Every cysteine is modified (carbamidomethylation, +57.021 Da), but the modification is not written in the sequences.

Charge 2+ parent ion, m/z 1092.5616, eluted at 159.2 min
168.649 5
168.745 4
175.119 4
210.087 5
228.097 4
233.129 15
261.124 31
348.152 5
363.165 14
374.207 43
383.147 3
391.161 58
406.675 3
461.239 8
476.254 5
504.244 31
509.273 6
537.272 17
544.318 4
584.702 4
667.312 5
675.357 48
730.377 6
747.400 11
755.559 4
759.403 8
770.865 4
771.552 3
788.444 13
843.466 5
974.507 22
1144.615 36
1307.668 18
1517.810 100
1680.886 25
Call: [Carbamyl]-SPYLYPLYGLGEIPQGFAR
Confidence: probable
PTMs: carbamylation on the N-terminus
Formula: C104H150N24O28
Monoisotopic mass: 2183.1051 Da
Precursor mass error: +1.6 ppm
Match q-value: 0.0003
Source protein: Rab GDP dissociation inhibitor (NEMVEDRAFT_v1g163393, A7RW44)
Location: 225-243
Measured neutral mass: 2183.109 Da
Stretches of unproven order: S1-P2, P6-L7, G9-L10, G11-E12, P14-A18
Marked peaks: y1 +R (175.119), y6 (675.357), y7 +I (788.444), y9 +GE (974.507), y11 +GL (1144.615), y12 +Y (1307.668), y14 +PL (1517.810), y14^2 (759.403), y15 +Y (1680.886), b2 +[Carbamyl]-SP (228.097), b3 +Y (391.161), b4 +L (504.244), b5 +Y (667.312), b2-18 (210.087), a3 (363.165), a4 (476.254), int(PY-28) (233.129), int(PY) (261.124), int(PYL) (374.207), int(PYLY) (537.272)

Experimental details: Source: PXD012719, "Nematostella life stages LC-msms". The biological source of the sample is Nematostella vectensis. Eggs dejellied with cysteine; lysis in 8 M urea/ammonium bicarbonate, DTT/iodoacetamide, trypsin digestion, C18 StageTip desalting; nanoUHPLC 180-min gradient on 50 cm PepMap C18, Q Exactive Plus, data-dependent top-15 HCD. The digest was prepared with trypsin. Ions fragmented via HCD.